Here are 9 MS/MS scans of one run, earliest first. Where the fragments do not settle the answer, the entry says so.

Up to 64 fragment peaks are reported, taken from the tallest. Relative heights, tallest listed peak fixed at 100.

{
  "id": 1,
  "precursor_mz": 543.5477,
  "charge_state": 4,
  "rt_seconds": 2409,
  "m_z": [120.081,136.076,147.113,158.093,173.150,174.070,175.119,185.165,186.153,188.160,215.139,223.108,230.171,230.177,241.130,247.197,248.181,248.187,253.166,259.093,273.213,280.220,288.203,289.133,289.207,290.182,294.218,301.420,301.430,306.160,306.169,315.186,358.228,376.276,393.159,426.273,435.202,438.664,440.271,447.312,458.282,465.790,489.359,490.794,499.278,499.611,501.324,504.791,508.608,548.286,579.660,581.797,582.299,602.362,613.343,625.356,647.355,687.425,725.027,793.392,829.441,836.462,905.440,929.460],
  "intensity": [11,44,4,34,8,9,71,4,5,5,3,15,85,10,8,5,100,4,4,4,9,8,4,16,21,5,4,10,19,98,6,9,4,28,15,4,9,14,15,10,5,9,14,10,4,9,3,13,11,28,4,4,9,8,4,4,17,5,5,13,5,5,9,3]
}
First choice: [TMT6plex]-K[TMT6plex]YEETREEVLEMR with an M+1 precursor - secure
Calculated monoisotopic mass: 2169.1505 Da; Bond coverage: 9 of 12; Organism: Mus musculus
Explained peaks:
175.119  y_1
306.160  y_2
435.202  y_3
548.286  y_4
647.355  y_5
905.440  y_7
581.797  y_9++
294.218  b_1++
440.271  b_3++
504.791  b_4++
508.608  b_8+++
158.093  y_1-NH3
289.133  y_2-NH3
136.076  immonium Y
230.171  intact tag
582.299  y_9++ M+1

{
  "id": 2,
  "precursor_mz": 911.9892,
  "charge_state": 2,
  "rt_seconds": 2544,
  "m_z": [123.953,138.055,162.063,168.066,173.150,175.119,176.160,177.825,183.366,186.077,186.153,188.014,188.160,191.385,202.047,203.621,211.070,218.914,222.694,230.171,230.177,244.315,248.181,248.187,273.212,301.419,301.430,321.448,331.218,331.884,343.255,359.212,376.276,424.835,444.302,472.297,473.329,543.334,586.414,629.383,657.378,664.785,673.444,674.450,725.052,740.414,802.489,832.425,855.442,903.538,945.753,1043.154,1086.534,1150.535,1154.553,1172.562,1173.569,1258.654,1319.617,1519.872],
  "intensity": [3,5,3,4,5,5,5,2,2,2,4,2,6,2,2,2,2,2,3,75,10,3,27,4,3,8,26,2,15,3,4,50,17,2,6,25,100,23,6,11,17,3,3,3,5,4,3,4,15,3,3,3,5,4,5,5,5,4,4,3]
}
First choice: [TMT6plex]-ELANM[Oxidation]DTESIPK[TMT6plex] with an M+1 precursor - secure
Calculated monoisotopic mass: 1820.9596 Da; Bond coverage: 10 of 11; Organism: Mus musculus
Explained peaks:
376.276  y_1
473.329  y_2
586.414  y_3
673.444  y_4
802.489  y_5
903.538  y_6
359.212  b_1
472.297  b_2
543.334  b_3
657.378  b_4
740.414  b_5-CH4SO
855.442  b_6-CH4SO
1172.562  b_9-CH4SO
331.218  a_1
444.302  a_2
629.383  a_4
230.171  intact tag
674.450  y_4 M+1
1173.569  b_9-CH4SO M+1

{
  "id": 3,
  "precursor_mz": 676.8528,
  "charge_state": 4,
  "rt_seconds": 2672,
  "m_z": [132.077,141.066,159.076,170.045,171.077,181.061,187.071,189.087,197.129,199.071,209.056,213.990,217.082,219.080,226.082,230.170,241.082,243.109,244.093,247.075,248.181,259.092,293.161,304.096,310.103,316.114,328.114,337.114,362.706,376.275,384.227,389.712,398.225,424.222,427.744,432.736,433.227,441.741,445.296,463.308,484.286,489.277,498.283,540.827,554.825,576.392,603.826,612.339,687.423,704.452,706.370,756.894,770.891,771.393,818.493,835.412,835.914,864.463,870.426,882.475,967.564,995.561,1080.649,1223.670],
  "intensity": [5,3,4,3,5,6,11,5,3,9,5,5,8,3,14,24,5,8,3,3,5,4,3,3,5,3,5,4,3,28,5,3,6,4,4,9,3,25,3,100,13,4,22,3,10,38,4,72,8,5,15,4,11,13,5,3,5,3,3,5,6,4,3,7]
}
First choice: [TMT6plex]-RSHNASIIDMGEESENQLSK[TMT6plex] with an M+1 precursor - secure
Calculated monoisotopic mass: 2702.3699 Da; Bond coverage: 14 of 19; Organism: Mus musculus
Explained peaks:
376.275  y_1
463.308  y_2
576.392  y_3
704.452  y_4
818.493  y_5
362.706  b_4++
398.225  b_5++
882.475  b_6
441.741  b_6++
995.561  b_7
498.283  b_7++
554.825  b_8++
1223.670  b_9
612.339  b_9++
706.370  b_11++
770.891  b_12++
835.412  b_13++
445.296  y_2-H2O
687.423  y_4-NH3
389.712  b_5-NH3++
864.463  b_6-H2O
432.736  b_6-H2O++
433.227  b_6-NH3++
489.277  b_7-H2O++
603.826  b_9-NH3++
967.564  a_7
141.066  internal-AS-H2O
159.076  internal-AS
187.071  internal-GE
189.087  internal-ES-CO
199.071  internal-ES-H2O
217.082  internal-ES
219.080  internal-DM-CO
226.082  internal-EN-H2O
241.082  internal-EE-H2O
243.109  internal-NQ
244.093  internal-EN
247.075  internal-DM
259.092  internal-EE
304.096  internal-DMG
316.114  internal-GEE
230.170  intact tag
771.393  b_12++ M+1
835.914  b_13++ M+1

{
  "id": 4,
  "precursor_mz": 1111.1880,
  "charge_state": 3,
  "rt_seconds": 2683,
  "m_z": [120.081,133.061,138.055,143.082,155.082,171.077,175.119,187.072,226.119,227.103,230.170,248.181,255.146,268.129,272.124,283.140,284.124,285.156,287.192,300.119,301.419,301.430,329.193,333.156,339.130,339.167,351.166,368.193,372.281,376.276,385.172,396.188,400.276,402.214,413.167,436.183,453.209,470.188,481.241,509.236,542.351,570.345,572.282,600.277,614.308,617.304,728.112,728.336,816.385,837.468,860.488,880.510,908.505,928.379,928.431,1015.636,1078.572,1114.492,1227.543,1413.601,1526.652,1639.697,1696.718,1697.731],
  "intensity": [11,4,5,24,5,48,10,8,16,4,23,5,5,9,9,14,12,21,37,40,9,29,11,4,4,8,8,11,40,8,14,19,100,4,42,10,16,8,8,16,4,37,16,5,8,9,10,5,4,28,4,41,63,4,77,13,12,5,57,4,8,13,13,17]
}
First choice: [TMT6plex]-GLP[Oxidation]GPP[Oxidation]GAP[Oxidation]GPQGFQGP[Oxidation]P[Oxidation]GEP[Oxidation]GEP[Oxidation]GGSGPMGPR - uncertain
Explained peaks:
175.119  y_1
329.193  y_3
614.308  y_6
928.431  y_10
1114.492  y_12
1227.543  y_13
1413.601  y_15
1526.652  y_16
1639.697  y_17
1696.718  y_18
287.192  b_1
400.276  b_2
570.345  b_4
837.468  b_7
908.505  b_8
1078.572  b_10
255.146  y_2-NH3
372.281  a_2
542.351  a_4
880.510  a_8
143.082  internal-P[Oxidation]G-CO
155.082  internal-GP
171.077  internal-P[Oxidation]G
187.072  internal-GE
226.119  internal-PQ
227.103  internal-P[Oxidation]P[Oxidation]
268.129  internal-P[Oxidation]GP
283.140  internal-GPQ
284.124  internal-GP[Oxidation]P[Oxidation]
300.119  internal-P[Oxidation]GE
333.156  internal-QGF
339.167  internal-PP[Oxidation]GA
396.188  internal-P[Oxidation]GPQ
413.167  internal-P[Oxidation]P[Oxidation]GE
453.209  internal-P[Oxidation]GPQG
470.188  internal-P[Oxidation]GEP[Oxidation]G
509.236  internal-P[Oxidation]GPP[Oxidation]GA
600.277  internal-P[Oxidation]GPQGF
120.081  immonium F
230.170  intact tag
1697.731  y_18 M+1

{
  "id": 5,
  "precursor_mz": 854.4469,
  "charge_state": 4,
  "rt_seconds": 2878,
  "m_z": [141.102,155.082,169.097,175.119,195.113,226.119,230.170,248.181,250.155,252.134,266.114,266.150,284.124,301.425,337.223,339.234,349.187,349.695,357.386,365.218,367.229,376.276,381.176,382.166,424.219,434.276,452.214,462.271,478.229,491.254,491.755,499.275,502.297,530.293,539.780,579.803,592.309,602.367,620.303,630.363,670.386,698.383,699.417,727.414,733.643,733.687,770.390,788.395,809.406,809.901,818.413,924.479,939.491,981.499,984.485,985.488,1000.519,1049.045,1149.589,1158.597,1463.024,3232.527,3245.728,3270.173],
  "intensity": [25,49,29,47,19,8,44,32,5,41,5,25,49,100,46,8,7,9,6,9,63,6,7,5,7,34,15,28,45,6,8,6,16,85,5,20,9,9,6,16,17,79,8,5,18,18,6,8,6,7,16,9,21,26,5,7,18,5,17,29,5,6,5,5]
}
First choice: [TMT6plex]-HYPAPEGPAPAPPGPLPPAPN[Deamidated]SGTGPSGVAGGRR with an M+1 precursor - probable
Calculated monoisotopic mass: 3412.7479 Da; Bond coverage: 12 of 33; Organism: Mus musculus
Explained peaks:
175.119  y_1
1158.597  y_13
579.803  y_13++
818.413  y_18++
1000.519  y_22++
1049.045  y_23++
367.229  b_1
530.293  b_2
698.383  b_4
349.695  b_4++
924.479  b_6
981.499  b_7
491.254  b_7++
539.780  b_8++
1149.589  b_9
499.275  y_5-NH3
809.406  y_18-H2O++
809.901  y_18-NH3++
339.234  a_1
502.297  a_2
670.386  a_4
226.119  internal-GPA
252.134  internal-PPG
266.114  internal-PEG-H2O
266.150  internal-PAP
284.124  internal-PEG
349.187  internal-PPGP
365.218  internal-PGPL
381.176  internal-PEGP
452.214  internal-PAPEG
462.271  internal-PPGPL
478.229  internal-PPAPN[Deamidated]
230.170  intact tag
491.755  b_7++ M+1

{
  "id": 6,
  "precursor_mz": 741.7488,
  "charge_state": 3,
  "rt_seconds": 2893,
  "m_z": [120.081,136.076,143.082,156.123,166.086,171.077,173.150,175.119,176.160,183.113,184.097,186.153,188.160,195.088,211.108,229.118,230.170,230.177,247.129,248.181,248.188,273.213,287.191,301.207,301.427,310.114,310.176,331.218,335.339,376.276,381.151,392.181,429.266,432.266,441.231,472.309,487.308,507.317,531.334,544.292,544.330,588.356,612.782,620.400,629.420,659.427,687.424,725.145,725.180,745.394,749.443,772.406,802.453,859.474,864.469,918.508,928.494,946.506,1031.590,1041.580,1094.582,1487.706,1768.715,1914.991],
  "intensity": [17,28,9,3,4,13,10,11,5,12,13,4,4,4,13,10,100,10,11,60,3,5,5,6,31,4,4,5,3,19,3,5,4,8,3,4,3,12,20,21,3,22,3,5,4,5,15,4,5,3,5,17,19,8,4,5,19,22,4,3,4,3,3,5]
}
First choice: [TMT6plex]-AQDLDK[TMT6plex]TQDELMK[TMT6plex] with an M+1 precursor - probable
Calculated monoisotopic mass: 2221.2233 Da; Bond coverage: 9 of 12; Organism: Mus musculus
Explained peaks:
376.276  y_1
507.317  y_2
620.400  y_3
749.443  y_4
864.469  y_5
301.207  b_1
429.266  b_2
544.292  b_3
772.406  b_5
273.213  a_1
230.170  intact tag

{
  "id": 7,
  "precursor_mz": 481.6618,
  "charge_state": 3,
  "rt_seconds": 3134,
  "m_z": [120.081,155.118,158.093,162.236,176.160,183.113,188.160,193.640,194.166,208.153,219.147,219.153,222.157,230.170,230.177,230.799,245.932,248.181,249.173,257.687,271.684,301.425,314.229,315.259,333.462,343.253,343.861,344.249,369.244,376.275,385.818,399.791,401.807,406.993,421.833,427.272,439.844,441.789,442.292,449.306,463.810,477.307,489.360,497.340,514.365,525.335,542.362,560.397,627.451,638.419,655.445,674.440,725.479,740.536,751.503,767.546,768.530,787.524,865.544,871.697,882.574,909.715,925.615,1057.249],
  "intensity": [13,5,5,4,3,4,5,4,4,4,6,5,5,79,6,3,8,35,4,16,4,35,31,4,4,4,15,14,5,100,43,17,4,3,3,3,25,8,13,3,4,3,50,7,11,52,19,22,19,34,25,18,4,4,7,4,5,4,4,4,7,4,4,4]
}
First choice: [TMT6plex]-RGVLLNALK[TMT6plex] with an M+1 precursor - secure
Calculated monoisotopic mass: 1440.9546 Da; Bond coverage: 7 of 8; Organism: Mus musculus
Explained peaks:
376.275  y_1
489.360  y_2
560.397  y_3
674.440  y_4
787.524  y_5
193.640  b_1++
542.362  b_3
271.684  b_3++
655.445  b_4
768.530  b_5
882.574  b_6
441.789  b_6++
477.307  b_7++
442.292  y_6-NH3++
525.335  b_3-NH3
638.419  b_4-NH3
751.503  b_5-NH3
865.544  b_6-NH3
514.365  a_3
627.451  a_4
740.536  a_5
230.170  intact tag

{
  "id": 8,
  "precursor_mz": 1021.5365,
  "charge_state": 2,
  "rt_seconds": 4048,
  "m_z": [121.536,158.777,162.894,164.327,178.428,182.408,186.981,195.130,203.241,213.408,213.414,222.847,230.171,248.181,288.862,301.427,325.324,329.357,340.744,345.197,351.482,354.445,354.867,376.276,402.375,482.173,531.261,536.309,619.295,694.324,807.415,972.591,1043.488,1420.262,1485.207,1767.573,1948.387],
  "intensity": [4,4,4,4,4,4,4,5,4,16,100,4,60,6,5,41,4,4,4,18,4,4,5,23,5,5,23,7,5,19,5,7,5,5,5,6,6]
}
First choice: [TMT6plex]-EGDYIVSIQGVDC[Carbamidomethyl]K[TMT6plex] with an M+1 precursor - favoured; else [TMT6plex]-EGDYIVSIQ[Deamidated]GVDC[Carbamidomethyl]K[TMT6plex] - outside chance
A deamidated peptide is hard to tell from a heavier isotope of the unmodified one.
Explained peaks, assuming the first:
376.276  y_1
536.309  y_2
531.261  b_3
694.324  b_4
807.415  b_5
230.171  intact tag

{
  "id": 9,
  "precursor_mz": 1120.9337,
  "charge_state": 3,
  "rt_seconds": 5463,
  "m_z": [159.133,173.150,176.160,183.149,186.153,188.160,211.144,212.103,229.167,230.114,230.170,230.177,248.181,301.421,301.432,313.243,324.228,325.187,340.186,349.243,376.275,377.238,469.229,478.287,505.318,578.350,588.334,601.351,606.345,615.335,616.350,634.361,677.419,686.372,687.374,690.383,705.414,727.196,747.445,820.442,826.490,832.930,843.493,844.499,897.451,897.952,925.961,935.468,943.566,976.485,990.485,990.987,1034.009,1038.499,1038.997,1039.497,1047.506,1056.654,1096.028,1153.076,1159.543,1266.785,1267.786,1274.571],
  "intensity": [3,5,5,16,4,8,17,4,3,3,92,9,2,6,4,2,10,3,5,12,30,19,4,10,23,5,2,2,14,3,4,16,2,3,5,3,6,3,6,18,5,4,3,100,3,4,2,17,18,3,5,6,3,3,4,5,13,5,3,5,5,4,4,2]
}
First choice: [TMT6plex]-FTQVDDNK[TMT6plex]EEEGENPLLVPLEEK[TMT6plex] with an M+1 precursor - secure
Calculated monoisotopic mass: 3358.7753 Da; Bond coverage: 19 of 22; Organism: Mus musculus
Explained peaks:
376.275  y_1
505.318  y_2
634.361  y_3
747.445  y_4
844.499  y_5
943.566  y_6
1056.654  y_7
1266.785  y_9
377.238  b_1
478.287  b_2
606.345  b_3
705.414  b_4
820.442  b_5
935.468  b_6
832.930  b_10++
897.451  b_11++
925.961  b_12++
990.485  b_13++
1047.506  b_14++
1096.028  b_15++
616.350  y_3-H2O
826.490  y_5-H2O
588.334  b_3-H2O
1038.499  b_14-H2O++
1038.997  b_14-NH3++
349.243  a_1
578.350  a_3
677.419  a_4
183.149  internal-PL-CO
211.144  internal-PL
212.103  internal-NP
230.114  internal-TQ
324.228  internal-PLL
325.187  internal-NPL
340.186  internal-PLE
469.229  internal-PLEE
601.351  internal-NK[TMT6plex]E
230.170  intact tag
897.952  b_11++ M+1
990.987  b_13++ M+1
1039.497  b_14-NH3++ M+1
1267.786  y_9 M+1

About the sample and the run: The sample is from Mus musculus. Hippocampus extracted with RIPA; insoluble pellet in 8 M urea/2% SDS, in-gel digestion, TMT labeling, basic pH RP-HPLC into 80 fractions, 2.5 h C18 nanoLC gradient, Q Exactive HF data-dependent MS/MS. The enzyme used for digestion was trypsin. Acquisition: HCD on Q Exactive HF.